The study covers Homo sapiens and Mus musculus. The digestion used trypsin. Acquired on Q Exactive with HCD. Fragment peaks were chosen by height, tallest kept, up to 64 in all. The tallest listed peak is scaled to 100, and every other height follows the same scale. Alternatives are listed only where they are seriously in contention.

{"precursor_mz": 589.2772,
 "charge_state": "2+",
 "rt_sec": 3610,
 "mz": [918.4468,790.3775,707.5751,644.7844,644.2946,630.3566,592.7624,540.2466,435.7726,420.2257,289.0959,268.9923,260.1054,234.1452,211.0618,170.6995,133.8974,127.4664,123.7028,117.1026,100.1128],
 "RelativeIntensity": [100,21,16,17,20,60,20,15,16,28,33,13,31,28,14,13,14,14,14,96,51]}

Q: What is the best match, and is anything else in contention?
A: VC(cam)GAC(cam)PIWSK [very high, 99%]

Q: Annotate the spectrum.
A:
* 234.15 = y2
* 420.23 = y3
* 630.36 = y5
* 790.38 = y6
* 918.45 = y8
* 260.11 = b2
* 289.10 = internal C(cam)GA

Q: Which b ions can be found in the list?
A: b2.

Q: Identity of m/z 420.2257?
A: At m/z 420.2257: y3, corresponding to the last 3 residues (WSK), charge 1+.